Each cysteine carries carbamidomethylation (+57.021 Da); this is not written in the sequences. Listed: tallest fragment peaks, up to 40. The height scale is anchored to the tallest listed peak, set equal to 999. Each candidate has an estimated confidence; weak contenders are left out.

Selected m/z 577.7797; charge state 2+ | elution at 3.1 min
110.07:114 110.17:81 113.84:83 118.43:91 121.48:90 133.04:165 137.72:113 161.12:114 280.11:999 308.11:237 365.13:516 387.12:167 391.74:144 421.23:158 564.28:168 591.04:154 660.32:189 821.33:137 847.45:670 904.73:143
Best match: CFGIQQHHK
Certainty: fairly confident, 85%
Calculated monoisotopic mass: 1153.5451 Da | Mass error: -0.2 ppm | Bond coverage: 3 of 8 | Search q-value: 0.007 | Neutral mass: 1153.545 Da
Fragment annotation:
110.07  Imm-H
133.04  a1
280.11  a2
308.11  b2
365.13  b3
421.23  y3
660.32  y5-17
847.45  y7

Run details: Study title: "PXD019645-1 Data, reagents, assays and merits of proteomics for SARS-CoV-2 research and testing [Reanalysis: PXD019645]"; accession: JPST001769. Proteolysis was carried out with trypsin. The data come from Orbitrap Fusion Lumos.